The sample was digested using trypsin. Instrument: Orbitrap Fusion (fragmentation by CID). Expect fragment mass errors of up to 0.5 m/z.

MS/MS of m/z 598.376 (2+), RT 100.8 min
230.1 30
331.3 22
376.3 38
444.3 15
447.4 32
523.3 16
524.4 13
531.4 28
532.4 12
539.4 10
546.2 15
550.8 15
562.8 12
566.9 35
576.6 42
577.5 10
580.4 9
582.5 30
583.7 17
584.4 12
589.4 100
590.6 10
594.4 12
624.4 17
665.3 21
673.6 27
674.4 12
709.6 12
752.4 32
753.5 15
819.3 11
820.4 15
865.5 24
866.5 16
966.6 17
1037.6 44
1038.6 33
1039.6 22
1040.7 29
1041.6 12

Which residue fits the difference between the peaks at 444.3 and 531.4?
Taking the difference yields 87.1, in agreement with serine (S), residue mass 87.0.

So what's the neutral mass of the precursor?
Computed: 1194.737 Da. Method: (m/z − 1.00728) × 2.

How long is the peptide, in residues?
The peptide has 7 residues.

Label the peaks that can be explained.
376.3  y1 +K(tmt)
523.3  y2 +F
594.4  y3 +A
665.3  y4 +A
752.4  y5 +S
865.5  y6 +L
331.3  b1 +(tmt)-T
444.3  b2 +L
531.4  b3 +S
820.4  b6 +AAF
584.4  b4-H2O
589.4  p-H2O²⁺
532.4  b3 isotope
753.5  y5 isotope
866.5  y6 isotope

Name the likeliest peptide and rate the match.
1. (tmt)-TLSAAFK(tmt), probability 0.99

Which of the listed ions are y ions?
y1, y2, y3, y4, y5 and y6.

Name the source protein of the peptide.
Dimethyladenosine transferase (DIMT1, Q9UNQ2), residues 237 to 243.

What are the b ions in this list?
b1, b2, b3 and b6.

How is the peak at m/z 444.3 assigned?
The annotation at m/z 444.3 is b2, which stands for the first 2 residues (TL), charge 1+.